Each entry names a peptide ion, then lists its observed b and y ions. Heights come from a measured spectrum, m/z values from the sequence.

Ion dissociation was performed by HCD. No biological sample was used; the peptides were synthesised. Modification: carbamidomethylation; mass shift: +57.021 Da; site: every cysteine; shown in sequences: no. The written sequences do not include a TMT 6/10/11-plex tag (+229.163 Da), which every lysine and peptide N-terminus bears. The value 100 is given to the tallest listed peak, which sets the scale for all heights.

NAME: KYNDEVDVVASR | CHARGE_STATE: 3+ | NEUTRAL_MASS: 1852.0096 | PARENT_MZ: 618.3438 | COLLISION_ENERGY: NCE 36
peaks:
- 175.12   21 = y1
- 262.15   3 = y2
- 294.22   8 = b1^2+
- 333.19   5 = y3
- 375.75   5 = b2^2+
- 432.26   6 = y4
- 432.77   8 = b3^2+
- 490.28   54 = b4^2+
- 531.32   37 = y5
- 554.81   27 = b5^2+
- 587.43   2 = b1
- 604.34   11 = b6^2+
- 646.35   14 = y6
- 661.85   100 = b7^2+
- 711.39   35 = b8^2+
- 745.42   10 = y7
- 760.92   13 = b9^2+
- 796.44   5 = b10^2+
- 839.96   10 = b11^2+
- 874.46   21 = y8
- 979.56   1 = b4
- 989.49   5 = y9
- 1103.53   5 = y10
- 1108.60   1 = b5
- 1266.60   8 = y11
- 1322.70   2 = b7
//

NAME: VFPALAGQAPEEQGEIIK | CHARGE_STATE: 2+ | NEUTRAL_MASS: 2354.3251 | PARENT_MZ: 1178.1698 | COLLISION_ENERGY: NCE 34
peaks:
- 329.24   82 = b1
- 376.28   57 = y1
- 476.31   100 = b2
- 489.36   32 = y2
- 573.36   5 = b3
- 602.44   22 = y3
- 636.36   4 = y9^2+
- 644.40   34 = b4
- 731.49   5 = y4
- 757.48   42 = b5
- 788.51   22 = y5
- 828.52   37 = b6
- 885.54   11 = b7
- 916.57   14 = y6
- 940.52   11 = y16^2+
- 1013.60   32 = b8
- 1014.05   9 = y17^2+
- 1045.61   10 = y7
- 1084.64   48 = b9
- 1174.65   3 = y8
- 1271.70   70 = y9
- 1310.73   4 = b11
- 1342.74   28 = y10
- 1439.77   4 = b12
- 1470.80   4 = y11
- 1527.82   18 = y12
- 1567.83   2 = b13
- 1598.86   11 = y13
- 1711.94   4 = y14
- 1753.90   2 = b15
- 1782.98   1 = y15
- 1866.98   2 = b16
- 1880.03   8 = y16
//

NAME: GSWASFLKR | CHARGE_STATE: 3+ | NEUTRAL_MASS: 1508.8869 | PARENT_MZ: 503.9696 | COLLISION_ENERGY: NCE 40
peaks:
- 175.12   100 = y1
- 287.19   12 = b1
- 323.23   38 = y3^2+
- 374.22   38 = b2
- 560.30   62 = b3
- 568.84   12 = y7^2+
- 612.36   12 = y8^2+
- 631.34   62 = b4
- 718.37   62 = b5
- 865.44   38 = b6
- 879.56   25 = y5
- 950.60   12 = y6
- 978.52   12 = b7
//

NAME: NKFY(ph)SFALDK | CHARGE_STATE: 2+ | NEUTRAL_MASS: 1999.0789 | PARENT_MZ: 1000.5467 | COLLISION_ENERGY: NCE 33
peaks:
- 344.21   7 = b1
- 376.28   100 = y1
- 491.30   18 = y2
- 604.39   12 = y3
- 675.42   10 = y4
- 698.86   2 = b7^2+
- 701.47   14 = b2
- 812.91   12 = b9^2+
- 822.49   3 = y5
- 828.94   10 = y9^2+
- 848.54   7 = b3
- 909.52   5 = y6
- 1091.57   4 = b4
- 1152.55   3 = y7
- 1299.62   7 = y8
- 1325.67   3 = b6
- 1396.71   8 = b7
- 1509.79   7 = b8
- 1624.82   29 = b9
- 1656.88   3 = y9
//

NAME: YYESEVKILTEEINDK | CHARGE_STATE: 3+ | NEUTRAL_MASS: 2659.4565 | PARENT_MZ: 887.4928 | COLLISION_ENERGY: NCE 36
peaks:
- 376.28   100 = y1
- 393.23   34 = b1
- 491.30   15 = y2
- 556.30   13 = b2
- 605.35   29 = y3
- 679.37   60 = b7^2+
- 685.34   20 = b3
- 718.43   22 = y4
- 735.92   44 = b8^2+
- 772.37   8 = b4
- 792.46   37 = b9^2+
- 831.00   12 = y10^2+
- 842.98   12 = b10^2+
- 847.47   19 = y5
- 880.53   14 = y11^2+
- 901.41   25 = b5
- 907.50   23 = b11^2+
- 945.05   2 = y12^2+
- 972.02   33 = b12^2+
- 976.51   18 = y6
- 988.57   12 = y13^2+
- 1000.48   18 = b6
- 1028.57   10 = b13^2+
- 1053.09   7 = y14^2+
- 1077.56   37 = y7
- 1085.59   9 = b14^2+
- 1134.62   20 = y15^2+
- 1143.10   27 = b15^2+
- 1190.65   32 = y8
- 1303.73   16 = y9
- 1357.74   6 = b7
- 1470.82   4 = b8
- 1583.91   2 = b9
- 1660.99   3 = y10
//

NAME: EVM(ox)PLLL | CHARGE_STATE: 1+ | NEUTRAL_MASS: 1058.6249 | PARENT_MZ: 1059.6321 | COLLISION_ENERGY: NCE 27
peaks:
- 245.19   1 = y2
- 359.21   22 = b1
- 455.32   14 = y4
- 458.28   42 = b2
- 602.36   7 = y5
- 605.32   100 = b3
- 702.37   4 = b4
- 815.45   39 = b5
- 928.54   71 = b6
//

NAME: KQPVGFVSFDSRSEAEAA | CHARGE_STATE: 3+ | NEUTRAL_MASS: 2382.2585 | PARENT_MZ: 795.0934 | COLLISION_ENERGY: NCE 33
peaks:
- 161.09   12 = y2
- 294.22   13 = b1^2+
- 358.25   55 = b2^2+
- 406.77   17 = b3^2+
- 456.31   61 = b4^2+
- 484.82   46 = b5^2+
- 558.35   78 = b6^2+
- 587.43   13 = b1
- 607.89   53 = b7^2+
- 651.40   26 = b8^2+
- 724.94   8 = b9^2+
- 782.45   100 = b10^2+
- 820.38   91 = y8
- 825.97   5 = b11^2+
- 935.41   10 = y9
- 968.63   4 = b5
- 1082.47   8 = y10
- 1112.09   8 = b16^2+
- 1169.51   32 = y11
- 1268.58   14 = y12
- 1415.64   4 = y13
- 1472.67   20 = y14
- 1668.79   6 = y16
//

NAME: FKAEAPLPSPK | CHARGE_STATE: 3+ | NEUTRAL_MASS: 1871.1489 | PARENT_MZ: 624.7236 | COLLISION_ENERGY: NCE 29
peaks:
- 237.17   4 = y2^2+
- 329.21   18 = y4^2+
- 367.75   3 = b2^2+
- 376.28   3 = y1
- 377.24   1 = b1
- 403.27   1 = b3^2+
- 434.28   4 = y6^2+
- 467.79   27 = b4^2+
- 473.33   27 = y2
- 503.31   43 = b5^2+
- 551.84   24 = b6^2+
- 560.36   6 = y3
- 608.38   100 = b7^2+
- 656.91   1 = b8^2+
- 657.41   63 = y4
- 700.42   8 = b9^2+
- 748.47   1 = y10^2+
- 770.50   3 = y5
- 867.55   10 = y6
- 934.58   3 = b4
- 938.59   4 = y7
- 1005.61   6 = b5
- 1215.75   4 = b7
//

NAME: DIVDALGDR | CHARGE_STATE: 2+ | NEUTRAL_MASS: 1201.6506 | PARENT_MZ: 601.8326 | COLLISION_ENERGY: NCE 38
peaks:
- 175.12   69 = y1
- 290.15   3 = y2
- 345.20   39 = b1
- 347.17   3 = y3
- 458.28   29 = b2
- 460.25   4 = y4
- 531.29   100 = y5
- 557.35   24 = b3
- 646.32   25 = y6
- 672.38   57 = b4
- 743.41   21 = b5
- 745.38   7 = y7
- 856.50   6 = b6
- 858.47   14 = y8
- 913.52   2 = b7
- 1028.55   10 = b8
//

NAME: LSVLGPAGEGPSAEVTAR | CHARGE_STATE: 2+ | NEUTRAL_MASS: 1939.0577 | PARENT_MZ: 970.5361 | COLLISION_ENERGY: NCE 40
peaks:
- 175.12   32 = y1
- 246.16   6 = y2
- 343.25   48 = b1
- 347.20   6 = y3
- 430.29   100 = b2
- 446.27   20 = y4
- 529.35   49 = b3
- 575.31   4 = y5
- 621.31   2 = y13^2+
- 642.44   26 = b4
- 646.35   5 = y6
- 699.46   23 = b5
- 733.38   2 = y7
- 796.51   1 = b6
- 830.44   9 = y8
- 867.55   6 = b7
- 887.46   32 = y9
- 924.57   4 = b8
- 1016.50   3 = y10
- 1053.61   8 = b9
- 1073.52   7 = y11
- 1110.64   5 = b10
- 1144.56   5 = y12
- 1241.61   12 = y13
- 1298.63   21 = y14
- 1411.72   11 = y15
- 1510.79   3 = y16
- 1597.82   6 = y17
//

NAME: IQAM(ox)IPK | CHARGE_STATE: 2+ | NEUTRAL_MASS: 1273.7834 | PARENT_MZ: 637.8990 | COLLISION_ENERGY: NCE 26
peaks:
- 343.25   57 = b1
- 376.28   5 = y1
- 471.31   33 = b2
- 473.33   100 = y2
- 542.35   20 = b3
- 586.41   15 = y3
- 689.39   15 = b4
- 733.45   9 = y4
- 802.47   36 = b5
- 804.49   19 = y5
- 932.54   26 = y6
//